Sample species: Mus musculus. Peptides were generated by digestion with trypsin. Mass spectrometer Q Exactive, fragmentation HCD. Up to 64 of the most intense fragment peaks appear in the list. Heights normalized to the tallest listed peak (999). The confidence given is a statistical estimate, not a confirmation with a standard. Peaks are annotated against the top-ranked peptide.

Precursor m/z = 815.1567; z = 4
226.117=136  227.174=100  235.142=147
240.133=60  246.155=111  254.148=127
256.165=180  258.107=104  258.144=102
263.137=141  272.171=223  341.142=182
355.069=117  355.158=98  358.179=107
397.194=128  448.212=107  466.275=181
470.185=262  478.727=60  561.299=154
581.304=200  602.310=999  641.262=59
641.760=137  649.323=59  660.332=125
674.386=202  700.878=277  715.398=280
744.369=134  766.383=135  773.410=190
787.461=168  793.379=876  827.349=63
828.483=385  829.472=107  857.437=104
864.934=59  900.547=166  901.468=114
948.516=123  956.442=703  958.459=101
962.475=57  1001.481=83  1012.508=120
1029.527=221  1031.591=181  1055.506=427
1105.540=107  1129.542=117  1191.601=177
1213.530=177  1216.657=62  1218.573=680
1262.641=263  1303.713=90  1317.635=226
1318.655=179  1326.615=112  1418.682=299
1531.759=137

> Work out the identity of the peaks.
466.275: y3 +KYR, 581.304: y4 +D, 793.379: y6 +PD, 397.194: y6^2, 956.442: y7 +Y, 478.727: y7^2, 1055.506: y8 +V, 1218.573: y9 +Y, 1317.635: y10 +V, 1418.682: y11 +T, 1531.759: y12 +L, 766.383: y12^2, 341.142: b3 +DPQ, 470.185: b4 +E, 827.349: b7 +PIM(ox), 1213.530: b10 +KEE, 1326.615: b11 +I, 962.475: b17-17^2, 254.148: int. GPV, 355.158: int. PQE, 358.179: int. PIM(ox)

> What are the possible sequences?
DPQEPIM(ox)KEEIFGPVLTVYVYPDDKYR (99%)

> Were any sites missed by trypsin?
2: after K8 and K25.